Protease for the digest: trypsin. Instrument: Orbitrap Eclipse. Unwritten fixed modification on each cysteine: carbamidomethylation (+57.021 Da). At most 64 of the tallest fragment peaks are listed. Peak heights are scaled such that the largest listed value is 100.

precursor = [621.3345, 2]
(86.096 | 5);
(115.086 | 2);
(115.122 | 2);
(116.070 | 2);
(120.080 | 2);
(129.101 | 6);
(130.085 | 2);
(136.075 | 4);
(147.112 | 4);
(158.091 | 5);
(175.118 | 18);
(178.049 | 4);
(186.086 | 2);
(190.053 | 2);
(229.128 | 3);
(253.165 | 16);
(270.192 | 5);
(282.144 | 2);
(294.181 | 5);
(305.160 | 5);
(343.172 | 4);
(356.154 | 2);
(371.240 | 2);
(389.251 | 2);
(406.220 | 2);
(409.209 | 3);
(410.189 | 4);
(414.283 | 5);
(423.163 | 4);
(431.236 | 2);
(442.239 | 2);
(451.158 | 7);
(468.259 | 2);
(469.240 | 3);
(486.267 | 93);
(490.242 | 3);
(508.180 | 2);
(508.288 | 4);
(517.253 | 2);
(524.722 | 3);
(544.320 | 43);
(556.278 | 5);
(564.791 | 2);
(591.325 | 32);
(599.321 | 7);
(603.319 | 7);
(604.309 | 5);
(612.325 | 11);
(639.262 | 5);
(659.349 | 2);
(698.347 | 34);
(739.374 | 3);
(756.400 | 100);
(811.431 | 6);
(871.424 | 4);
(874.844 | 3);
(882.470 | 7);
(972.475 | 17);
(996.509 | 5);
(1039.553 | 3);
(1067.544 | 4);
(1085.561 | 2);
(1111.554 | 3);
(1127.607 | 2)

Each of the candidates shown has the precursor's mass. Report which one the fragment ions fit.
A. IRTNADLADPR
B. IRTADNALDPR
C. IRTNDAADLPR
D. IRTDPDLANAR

Option D.

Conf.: 0.99
Peak annotations:
mz,ion
86.096,imm L/I
158.091,y1-NH3
175.118,y1
186.086,int(AN)
229.128,y2-NH3
253.165,b2-NH3
270.192,b2
343.172,y3-NH3
371.240,b3
406.220,b7²⁺
431.236,y4
468.259,b4-H2O
469.240,b4-NH3
486.267,b4
490.242,b9-NH3²⁺
544.320,y5
556.278,y10-NH3²⁺
564.791,y10²⁺
612.325,prec-H2O²⁺
659.349,y6
698.347,b6
739.374,y7-NH3
756.400,y7
811.431,b7
871.424,y8
882.470,b8
972.475,y9
996.509,b9
1039.553,a10
1067.544,b10
1111.554,y10-NH3